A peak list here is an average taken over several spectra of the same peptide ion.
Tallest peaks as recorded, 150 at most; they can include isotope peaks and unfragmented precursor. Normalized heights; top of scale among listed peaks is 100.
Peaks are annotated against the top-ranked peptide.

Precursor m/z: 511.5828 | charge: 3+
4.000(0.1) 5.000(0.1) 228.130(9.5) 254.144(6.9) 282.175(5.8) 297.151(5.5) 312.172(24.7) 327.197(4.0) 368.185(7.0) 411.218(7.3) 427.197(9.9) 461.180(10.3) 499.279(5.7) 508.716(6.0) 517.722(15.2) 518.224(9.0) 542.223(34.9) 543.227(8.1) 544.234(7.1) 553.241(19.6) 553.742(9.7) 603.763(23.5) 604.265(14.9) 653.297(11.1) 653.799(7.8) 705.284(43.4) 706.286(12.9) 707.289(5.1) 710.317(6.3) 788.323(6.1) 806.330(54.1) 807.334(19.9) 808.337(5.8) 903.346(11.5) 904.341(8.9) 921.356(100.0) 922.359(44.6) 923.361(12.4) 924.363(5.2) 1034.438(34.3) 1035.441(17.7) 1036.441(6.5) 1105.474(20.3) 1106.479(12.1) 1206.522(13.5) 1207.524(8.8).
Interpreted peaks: 228.130 = b_2; 312.172 = y_2; 327.197 = b_3; 411.218 = b_4-NH3; 427.197 = y_3; 461.180 = y_7++; 499.279 = b_5; 508.716 = y_8-H2O++; 517.722 = y_8++; 518.224 = y_8++ isotope; 542.223 = y_4; 543.227 = y_4 isotope; 553.241 = y_9++; 553.742 = y_9++ isotope; 603.763 = y_10++; 604.265 = y_10++ isotope; 653.297 = y_11++; 653.799 = y_11++ isotope; 705.284 = y_5; 706.286 = y_5 isotope; 707.289 = y_5 2nd isotope; 710.317 = y_12++; 788.323 = y_6-H2O; 806.330 = y_6; 807.334 = y_6 isotope; 808.337 = y_6 2nd isotope; 903.346 = y_7-H2O; 904.341 = y_7-H2O isotope; 921.356 = y_7; 922.359 = y_7 isotope; 923.361 = y_7 2nd isotope; 924.363 = y_7 3rd isotope; 1034.438 = y_8; 1035.441 = y_8 isotope; 1036.441 = y_8 2nd isotope; 1105.474 = y_9; 1106.479 = y_9 isotope; 1206.522 = y_10; 1207.524 = y_10 isotope
Match: LNVTAIDTYDDHR (0.99)
Molecular formula: C65H101N19O24
Explained intensity: 95%
Backbone bonds with an ion: 11 of 12
Order taken from the database: H12-R13

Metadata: Biological source: Zea mays. The method of fragmentation was CID.